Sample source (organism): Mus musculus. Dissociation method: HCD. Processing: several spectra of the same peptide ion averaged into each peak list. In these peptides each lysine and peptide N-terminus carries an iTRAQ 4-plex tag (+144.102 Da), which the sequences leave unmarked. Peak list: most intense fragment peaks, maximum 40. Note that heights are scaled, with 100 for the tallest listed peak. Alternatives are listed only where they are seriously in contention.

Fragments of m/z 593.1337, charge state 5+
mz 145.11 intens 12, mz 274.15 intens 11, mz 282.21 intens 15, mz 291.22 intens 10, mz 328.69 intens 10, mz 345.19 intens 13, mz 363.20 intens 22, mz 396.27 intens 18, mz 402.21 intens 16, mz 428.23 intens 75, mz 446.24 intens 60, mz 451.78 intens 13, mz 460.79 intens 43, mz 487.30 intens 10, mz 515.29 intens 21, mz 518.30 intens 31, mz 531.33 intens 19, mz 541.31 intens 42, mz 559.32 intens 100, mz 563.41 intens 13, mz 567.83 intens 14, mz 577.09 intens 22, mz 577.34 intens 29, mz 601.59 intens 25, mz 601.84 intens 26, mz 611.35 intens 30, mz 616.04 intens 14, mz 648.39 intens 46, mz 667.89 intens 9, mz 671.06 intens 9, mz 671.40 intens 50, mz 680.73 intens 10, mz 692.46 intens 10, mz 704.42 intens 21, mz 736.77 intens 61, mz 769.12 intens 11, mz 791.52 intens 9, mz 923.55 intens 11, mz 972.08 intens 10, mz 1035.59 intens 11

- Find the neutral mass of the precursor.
  Subtract 1.00728 from the m/z and multiply the result by 5: 2960.632 Da.

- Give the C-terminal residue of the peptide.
  Residue: lysine (K).

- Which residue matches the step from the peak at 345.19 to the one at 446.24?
  Gap: 101.05 | Match: threonine (T) | Residue mass: 101.05

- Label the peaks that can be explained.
  291.22 y1 +K
563.41 y2 +K
282.21 y2^2+
692.46 y3 +E
791.52 y4 +V
396.27 y4^2+
460.79 y5^2+ +E
1035.59 y6 +D
518.30 y6^2+
567.83 y7^2+ +V
611.35 y8^2+ +S
667.89 y9^2+ +L
923.55 y13^2+
616.04 y13^3+
972.08 y14^2+ +P
648.39 y14^3+
274.15 b1 +E
345.19 b2 +A
446.24 b3 +T
559.32 b4 +L
451.78 y5-H2O^2+
428.23 b3-H2O
541.31 b4-H2O
531.33 a4
145.11 intact tag

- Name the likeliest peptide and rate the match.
  * EATLPPVS[+79.9663]PPKAALSVDEVEKK: 0.99

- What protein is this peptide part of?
  Eukaryotic translation initiation factor 4 gamma 1 (Eif4g1, Q6NZJ6), residues 1224 to 1245.

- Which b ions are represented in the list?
  b1, b2, b3 and b4.

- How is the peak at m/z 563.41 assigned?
  The signal at m/z 563.41 is annotated y2: the last 2 residues (KK), charge 1+.

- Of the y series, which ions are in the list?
  y1, y2, y3, y4, y5, y6, y7, y8, y9, y13 and y14.